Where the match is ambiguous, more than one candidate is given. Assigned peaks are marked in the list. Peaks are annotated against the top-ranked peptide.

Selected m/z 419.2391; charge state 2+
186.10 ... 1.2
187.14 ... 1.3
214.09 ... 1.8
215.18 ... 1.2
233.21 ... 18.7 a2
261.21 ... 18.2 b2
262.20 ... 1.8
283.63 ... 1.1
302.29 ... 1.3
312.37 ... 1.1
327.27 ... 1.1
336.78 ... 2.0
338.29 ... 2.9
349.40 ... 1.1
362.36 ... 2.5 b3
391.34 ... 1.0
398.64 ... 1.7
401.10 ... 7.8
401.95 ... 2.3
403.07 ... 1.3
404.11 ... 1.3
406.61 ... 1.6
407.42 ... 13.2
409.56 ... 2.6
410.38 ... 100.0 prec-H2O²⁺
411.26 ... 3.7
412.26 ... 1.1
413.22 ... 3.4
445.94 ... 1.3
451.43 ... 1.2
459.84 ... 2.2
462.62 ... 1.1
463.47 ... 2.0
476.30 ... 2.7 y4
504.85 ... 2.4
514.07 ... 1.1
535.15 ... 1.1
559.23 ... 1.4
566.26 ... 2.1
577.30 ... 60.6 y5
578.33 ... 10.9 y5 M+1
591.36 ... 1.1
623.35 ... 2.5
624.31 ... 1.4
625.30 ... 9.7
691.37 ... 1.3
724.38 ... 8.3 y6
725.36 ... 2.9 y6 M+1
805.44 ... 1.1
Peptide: IFTTLDK [98%]
Modified residues: none; Elemental formula: C39H64N8O12; Theoretical neutral mass: 836.4644 Da; Precursor mass error: -0.9 ppm; Precursor neutral mass: 836.464 Da

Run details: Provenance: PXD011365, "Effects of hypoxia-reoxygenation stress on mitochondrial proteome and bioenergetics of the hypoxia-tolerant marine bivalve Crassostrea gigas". The specimen is from Magallana gigas. Experimental condition: material: gill mitochondria; extract: phosphoprotein-enriched mitochondrial proteins. Protease for the digest: trypsin. The fragment scans are low resolution (about ±0.5 m/z).